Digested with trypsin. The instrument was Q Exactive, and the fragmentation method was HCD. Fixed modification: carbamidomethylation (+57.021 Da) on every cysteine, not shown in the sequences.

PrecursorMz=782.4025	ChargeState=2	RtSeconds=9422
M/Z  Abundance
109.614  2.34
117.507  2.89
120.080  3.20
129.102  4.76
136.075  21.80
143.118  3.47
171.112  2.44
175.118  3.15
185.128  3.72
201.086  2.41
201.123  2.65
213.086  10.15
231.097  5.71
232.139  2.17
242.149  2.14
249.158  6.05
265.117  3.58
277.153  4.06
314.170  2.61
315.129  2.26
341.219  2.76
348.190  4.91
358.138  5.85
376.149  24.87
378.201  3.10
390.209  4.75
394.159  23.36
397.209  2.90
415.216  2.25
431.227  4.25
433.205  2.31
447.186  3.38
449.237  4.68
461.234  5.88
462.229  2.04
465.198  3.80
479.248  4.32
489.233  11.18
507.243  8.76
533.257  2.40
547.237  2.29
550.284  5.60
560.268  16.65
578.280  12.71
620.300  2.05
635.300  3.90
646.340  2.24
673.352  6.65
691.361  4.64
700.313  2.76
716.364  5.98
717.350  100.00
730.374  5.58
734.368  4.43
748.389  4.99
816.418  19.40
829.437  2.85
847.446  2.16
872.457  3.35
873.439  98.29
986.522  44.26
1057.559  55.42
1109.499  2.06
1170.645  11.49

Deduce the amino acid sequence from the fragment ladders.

From precursor m/z 782.4025 and charge 2+, the neutral mass comes to 1562.790 Da.

From a start of water plus a proton (19.018), the y ions read from the C-terminal end:
y1 175.118: +156.100 = R
y2 232.139: +57.021 = G
y4 390.209: +158.070 = a gap (could be A + S, or G + T, in either order)
y6 620.300: +230.091 = a gap (could be E + T, or M + V, in either order)
y7 717.350: +97.050 = P
y8 816.418: +99.068 = V
y9 873.439: +57.021 = G
y10 986.522: +113.083 = L/I
y11 1057.559: +71.037 = A
y12 1170.645: +113.086 = L/I
Beyond the last y ion, up to the whole peptide (MH+): 393.15 = a stretch that the mass alone does not identify

Series: b; read from: N-terminus; start: a proton (1.007):
b2 231.097: +230.090 = a gap (could be E + T, or M + V, in either order)
b3 394.159: +163.062 = Y
b4 507.243: +113.084 = L/I
b5 578.280: +71.037 = A
b6 691.361: +113.081 = L/I
b7 748.389: +57.028 = G
b8 847.446: +99.057 = V

These steps get as far as [230.090 Da]YLALGVP[230.091 Da][158.070 Da]GR, leaving the gaps open. Leu and Ile weigh the same, so both are written L.

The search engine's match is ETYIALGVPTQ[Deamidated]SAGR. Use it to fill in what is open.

230.090: ET, 230.090 by calculation
230.091: TQ[Deamidated], 230.090 by calculation
158.070: SA, 158.069 by calculation
Calculated mass 1562.794 Da; observed 1562.790 Da.

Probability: 98%
Fragment annotation:
ion	m/z
imm(Y)	136.075
int. LG-CO	143.118
int. LG	171.112
y1	175.118
int. IA	185.128
b2-H2O	213.086
b2	231.097
y2	232.139
int. ALG	242.149
int. YI-CO	249.158
int. TY	265.117
int. YI	277.153
int. ALGV	341.219
int. YIA	348.190
b3-H2O	376.149
int. TYI	378.201
y4	390.209
b3	394.159
int. TYIA	449.237
a4	479.248
b4-H2O	489.233
b4	507.243
a5	550.284
b5-H2O	560.268
b5	578.280
y6	620.300
b6-H2O	673.352
b6	691.361
y7	717.350
b7-H2O	730.374
b7	748.389
y8	816.418
b8-H2O	829.437
b8	847.446
y9	873.439
y10	986.522
y11	1057.559
y12	1170.645